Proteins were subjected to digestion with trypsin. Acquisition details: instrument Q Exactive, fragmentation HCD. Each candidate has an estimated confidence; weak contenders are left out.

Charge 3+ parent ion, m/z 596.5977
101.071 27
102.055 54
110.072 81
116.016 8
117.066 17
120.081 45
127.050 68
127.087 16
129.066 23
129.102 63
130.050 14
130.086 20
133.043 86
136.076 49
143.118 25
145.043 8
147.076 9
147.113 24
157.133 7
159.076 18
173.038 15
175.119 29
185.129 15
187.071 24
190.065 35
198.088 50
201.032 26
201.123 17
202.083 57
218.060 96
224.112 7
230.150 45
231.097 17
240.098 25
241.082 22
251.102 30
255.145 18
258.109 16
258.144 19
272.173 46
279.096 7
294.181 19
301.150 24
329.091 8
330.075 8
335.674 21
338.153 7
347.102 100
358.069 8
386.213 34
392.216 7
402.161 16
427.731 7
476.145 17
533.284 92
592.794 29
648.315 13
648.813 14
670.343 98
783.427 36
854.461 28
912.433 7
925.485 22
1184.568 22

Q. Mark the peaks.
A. 347.10 is b3; 670.34 is y5; 218.06 is b2; 533.28 is y4; 133.04 is a1; 110.07 is H immonium; 102.06 is E immonium; 272.17 is y2; 120.08 is F immonium; 783.43 is y6; 190.07 is a2; 386.21 is y3; 175.12 is y1; 592.79 is y11²⁺; 854.46 is y7; 101.07 is Q immonium; 240.10 is internal-EQ-H2O; 187.07 is internal-GE; 1184.57 is y11; 335.67 is y5²⁺; 255.15 is y2-NH3; 159.08 is internal-GE-CO; 476.15 is b4; 258.11 is internal-EQ; 402.16 is internal-EQGS; 185.13 is internal-AL; 648.81 is y12-NH3²⁺ isotope; 648.32 is y12-NH3²⁺; 329.09 is b3-H2O; 157.13 is internal-AL-CO; 427.73 is y7²⁺; 392.22 is y6²⁺

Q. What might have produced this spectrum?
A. C[Carbamidomethyl]GEEQGSDAALHFNPR
Assignment confidence: very strong

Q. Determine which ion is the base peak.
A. The signal at m/z 347.102 is annotated b3: the first 3 residues (CGE), charge 1+.